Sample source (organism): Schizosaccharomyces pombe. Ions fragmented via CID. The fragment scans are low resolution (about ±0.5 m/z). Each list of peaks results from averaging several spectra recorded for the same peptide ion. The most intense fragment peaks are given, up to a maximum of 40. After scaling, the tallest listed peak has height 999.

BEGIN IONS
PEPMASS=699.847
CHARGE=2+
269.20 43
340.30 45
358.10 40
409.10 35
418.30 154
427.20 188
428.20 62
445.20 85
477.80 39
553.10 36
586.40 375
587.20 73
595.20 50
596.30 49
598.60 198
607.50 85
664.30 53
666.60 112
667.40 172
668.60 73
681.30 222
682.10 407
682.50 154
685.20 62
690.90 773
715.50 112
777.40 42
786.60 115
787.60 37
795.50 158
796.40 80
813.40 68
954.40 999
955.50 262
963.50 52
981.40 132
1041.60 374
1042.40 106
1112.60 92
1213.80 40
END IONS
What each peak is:
- b3-H2O, 269.20
- b4-H2O, 340.30
- y4, 418.30
- b5-H2O, 427.20
- b5, 445.20
- y10^2, 477.80
- y6, 586.40
- b7-H2O, 595.20
- y13-H2O^2, 598.60
- y13^2, 607.50
- y14^2, 664.30
- b8-NH3, 667.40
- b8-NH3 isotope, 668.60
- precursor-H2O^2, 690.90
- y7, 715.50
- y8, 786.60
- y8 isotope, 787.60
- b9-H2O, 795.50
- b9, 813.40
- y10, 954.40
- y10 isotope, 955.50
- b11-H2O, 963.50
- b11, 981.40
- y11, 1041.60
- y11 isotope, 1042.40
- y12, 1112.60
- y13, 1213.80
Top candidate: ANTASPAAEPAPSSK
Conf.: 99%
Modifications: none; Share of listed intensity explained: 78%; From protein: Transcription initiation factor TFIID subunit 11 (taf11, Q9US54); Protein positions: 33-47; Protein's organism: Schizosaccharomyces pombe; Order not shown by the fragments: P6-A7, P10-A11, P12-K15